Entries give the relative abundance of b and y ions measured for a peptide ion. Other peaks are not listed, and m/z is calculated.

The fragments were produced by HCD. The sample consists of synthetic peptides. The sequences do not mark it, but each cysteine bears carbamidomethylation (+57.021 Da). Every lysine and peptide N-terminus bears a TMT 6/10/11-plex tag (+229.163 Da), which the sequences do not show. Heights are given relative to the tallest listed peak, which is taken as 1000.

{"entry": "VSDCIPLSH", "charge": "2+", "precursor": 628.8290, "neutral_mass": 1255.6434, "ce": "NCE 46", "peakList": [[156.077, 770, "y1"], [243.109, 250, "y2"], [329.239, 200, "b1"], [356.193, 10, "y3"], [416.271, 110, "b2"], [453.246, 30, "y4"], [531.298, 1000, "b3"], [691.328, 750, "b4"], [804.412, 140, "b5"], [901.465, 10, "b6"]]}

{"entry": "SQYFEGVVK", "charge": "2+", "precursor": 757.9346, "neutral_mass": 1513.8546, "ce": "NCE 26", "peakList": [[317.202, 380, "b1"], [376.276, 1000, "y1"], [445.261, 550, "b2"], [475.344, 590, "y2"], [574.413, 90, "y3"], [608.324, 440, "b3"], [631.434, 810, "y4"], [755.393, 350, "b4"], [760.477, 400, "y5"], [884.435, 640, "b5"], [907.545, 540, "y6"], [941.457, 180, "b6"], [1040.525, 520, "b7"], [1070.608, 400, "y7"], [1139.593, 580, "b8"], [1198.667, 230, "y8"]]}

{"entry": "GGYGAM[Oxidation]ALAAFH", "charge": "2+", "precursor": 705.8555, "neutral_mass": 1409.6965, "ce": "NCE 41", "peakList": [[156.077, 1000, "y1"], [287.192, 20, "b1"], [303.145, 210, "y2"], [344.213, 40, "b2"], [374.182, 60, "y3"], [445.219, 30, "y4"], [507.276, 60, "b3"], [564.298, 120, "b4"], [635.335, 390, "b5"], [782.370, 130, "b6"], [853.408, 190, "b7"], [966.492, 50, "b8"], [1037.529, 50, "b9"], [1108.566, 20, "b10"]]}